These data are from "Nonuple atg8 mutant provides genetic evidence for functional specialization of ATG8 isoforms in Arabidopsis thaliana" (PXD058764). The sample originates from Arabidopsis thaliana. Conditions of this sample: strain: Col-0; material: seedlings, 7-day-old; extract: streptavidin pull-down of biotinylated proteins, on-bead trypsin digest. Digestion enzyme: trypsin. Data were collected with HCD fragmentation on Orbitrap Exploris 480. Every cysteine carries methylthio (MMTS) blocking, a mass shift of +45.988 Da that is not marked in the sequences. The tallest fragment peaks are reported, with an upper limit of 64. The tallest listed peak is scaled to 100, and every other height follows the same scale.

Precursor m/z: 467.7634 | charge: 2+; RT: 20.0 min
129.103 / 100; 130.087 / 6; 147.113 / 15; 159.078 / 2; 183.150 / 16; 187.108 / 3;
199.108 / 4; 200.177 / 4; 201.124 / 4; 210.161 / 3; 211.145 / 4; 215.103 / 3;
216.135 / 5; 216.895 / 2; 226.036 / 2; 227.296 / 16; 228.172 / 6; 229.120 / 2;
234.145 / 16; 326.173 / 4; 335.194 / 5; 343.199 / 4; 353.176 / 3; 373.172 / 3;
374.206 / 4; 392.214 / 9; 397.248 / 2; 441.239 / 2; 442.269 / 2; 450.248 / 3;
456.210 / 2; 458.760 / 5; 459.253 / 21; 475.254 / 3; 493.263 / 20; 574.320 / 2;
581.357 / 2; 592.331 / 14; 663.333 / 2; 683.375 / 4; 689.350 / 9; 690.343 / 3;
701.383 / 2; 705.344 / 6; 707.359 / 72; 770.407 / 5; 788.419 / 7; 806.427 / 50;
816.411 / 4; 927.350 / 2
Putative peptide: KP[Oxidation]SIASTSK
Conf.: favoured, 70%
Assignments: 129.10 (y1-18), 130.09 (y1-17), 147.11 (y1), 216.14 (y2-18), 234.15 (y2), 335.19 (y3), 442.27 (b4), 458.76 (precursor-18^2), 459.25 (precursor-17^2), 475.25 (y5-18), 493.26 (y5), 683.38 (b7-18), 701.38 (b7), 770.41 (b8-18), 788.42 (b8), 806.43 (y8)